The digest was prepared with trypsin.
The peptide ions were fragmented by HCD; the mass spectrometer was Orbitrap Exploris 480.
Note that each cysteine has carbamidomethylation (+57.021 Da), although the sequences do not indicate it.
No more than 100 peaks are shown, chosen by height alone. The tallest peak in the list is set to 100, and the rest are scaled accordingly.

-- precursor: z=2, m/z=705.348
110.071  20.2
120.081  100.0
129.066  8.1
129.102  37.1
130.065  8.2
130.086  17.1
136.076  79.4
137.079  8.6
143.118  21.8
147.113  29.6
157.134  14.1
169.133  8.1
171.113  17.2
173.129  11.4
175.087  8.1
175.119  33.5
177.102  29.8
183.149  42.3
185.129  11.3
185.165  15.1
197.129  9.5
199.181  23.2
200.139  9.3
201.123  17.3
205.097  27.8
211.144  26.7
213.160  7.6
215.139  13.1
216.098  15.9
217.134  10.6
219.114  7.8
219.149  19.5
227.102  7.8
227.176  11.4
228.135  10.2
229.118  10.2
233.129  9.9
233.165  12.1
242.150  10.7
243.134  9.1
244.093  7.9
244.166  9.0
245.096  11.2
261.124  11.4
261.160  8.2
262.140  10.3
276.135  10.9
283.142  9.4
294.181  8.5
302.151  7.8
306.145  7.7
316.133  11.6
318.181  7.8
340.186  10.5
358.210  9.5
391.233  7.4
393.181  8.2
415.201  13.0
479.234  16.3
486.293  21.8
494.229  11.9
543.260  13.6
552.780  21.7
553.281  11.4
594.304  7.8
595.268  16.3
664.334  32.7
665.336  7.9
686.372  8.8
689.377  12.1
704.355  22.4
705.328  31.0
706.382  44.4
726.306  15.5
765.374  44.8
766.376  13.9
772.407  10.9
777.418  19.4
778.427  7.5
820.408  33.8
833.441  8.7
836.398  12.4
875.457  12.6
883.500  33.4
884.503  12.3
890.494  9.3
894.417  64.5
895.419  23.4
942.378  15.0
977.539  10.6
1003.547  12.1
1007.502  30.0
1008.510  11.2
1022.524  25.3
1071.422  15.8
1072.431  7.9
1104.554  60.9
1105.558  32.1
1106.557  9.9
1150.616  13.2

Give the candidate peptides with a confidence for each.
* GFTPLEGLMMGTR: 99%

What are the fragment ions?
immonium F = 120.08 | y8 = 894.42 | y10 = 1104.55 | y7 = 765.37 | y1 = 175.12 | y10 M+1 = 1105.56 | y9 = 1007.50 | a2 = 177.10 | b2 = 205.10 | y8 M+1 = 895.42 | y10²⁺ = 552.78 | y5 = 595.27 | y7 M+1 = 766.38 | y10²⁺ M+1 = 553.28 | y9 M+1 = 1008.51 | internal-PLE = 340.19 | y10 M+2 = 1106.56 | internal-GLM = 302.15 | y11-H2O²⁺ = 594.30 | b3 = 306.15

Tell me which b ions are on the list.
b2 and b3.

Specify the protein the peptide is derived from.
Acetate kinase (ackA, A0A857DHN5), residues 229 to 241.